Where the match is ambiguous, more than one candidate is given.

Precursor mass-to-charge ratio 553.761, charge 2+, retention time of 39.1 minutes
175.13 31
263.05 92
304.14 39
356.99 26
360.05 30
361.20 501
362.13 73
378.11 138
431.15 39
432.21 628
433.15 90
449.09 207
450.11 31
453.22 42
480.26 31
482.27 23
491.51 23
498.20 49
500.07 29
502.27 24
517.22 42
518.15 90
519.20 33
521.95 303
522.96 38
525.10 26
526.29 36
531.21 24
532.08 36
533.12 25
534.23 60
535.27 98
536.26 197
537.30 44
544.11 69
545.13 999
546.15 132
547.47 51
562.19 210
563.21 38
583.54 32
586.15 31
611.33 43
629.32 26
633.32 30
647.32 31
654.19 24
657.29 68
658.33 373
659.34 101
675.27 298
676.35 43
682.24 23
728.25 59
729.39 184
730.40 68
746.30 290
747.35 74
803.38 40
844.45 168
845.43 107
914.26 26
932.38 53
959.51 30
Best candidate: M(+15.99)DDALLAGER
Certainty: 99%
Alternatives: -
Chemical formula: C44H75N13O18S
Explained intensity: 62%
Backbone bonds with an ion: 9 of 9
From protein: Glutamate/aspartate import solute-binding protein (gltI, P37902)
Location: 204-213
Protein's organism: Escherichia coli
Observed mass: 1105.507 Da
Order taken from the database: none
Ion assignments:
175.13 31 y1
263.05 92 b2
304.14 39 y2
356.99 26 ?
360.05 30 b3-H2O
361.20 501 y3
362.13 73 y3 13C
378.11 138 b3
431.15 39 b4-H2O
432.21 628 y4
433.15 90 y4 13C
449.09 207 b4
450.11 31 b4 13C
453.22 42 ?
480.26 31 y9²⁺
482.27 23 ?
491.51 23 ?
498.20 49 ?
500.07 29 ?
502.27 24 ?
517.22 42 ?
518.15 90 ?
519.20 33 ?
521.95 303 ?
522.96 38 ?
525.10 26 ?
526.29 36 ?
531.21 24 ?
532.08 36 ?
533.12 25 ?
534.23 60 a5
535.27 98 ?
536.26 197 ?
537.30 44 ?
544.11 69 b5-H2O
545.13 999 ?
546.15 132 ?
547.47 51 ?
562.19 210 b5
563.21 38 b5 13C
583.54 32 ?
586.15 31 ?
611.33 43 ?
629.32 26 ?
633.32 30 ?
647.32 31 a6
654.19 24 ?
657.29 68 b6-H2O
658.33 373 y6
659.34 101 y6 13C
675.27 298 b6
676.35 43 b6 13C
682.24 23 ?
728.25 59 b7-H2O
729.39 184 y7
730.40 68 y7 13C
746.30 290 b7
747.35 74 b7 13C
803.38 40 b8
844.45 168 y8
845.43 107 y8 13C
914.26 26 ?
932.38 53 b9
959.51 30 y9

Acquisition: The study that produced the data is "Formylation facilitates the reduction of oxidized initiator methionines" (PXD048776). The sample material stems from Escherichia coli. Experimental condition: method: C18 nanoLC, Orbitrap Fusion Lumos, positive mode, DDA CID. Digestion of the proteins employed trypsin. Acquired with CID fragmentation. Fragment m/z values are accurate only to about 0.5.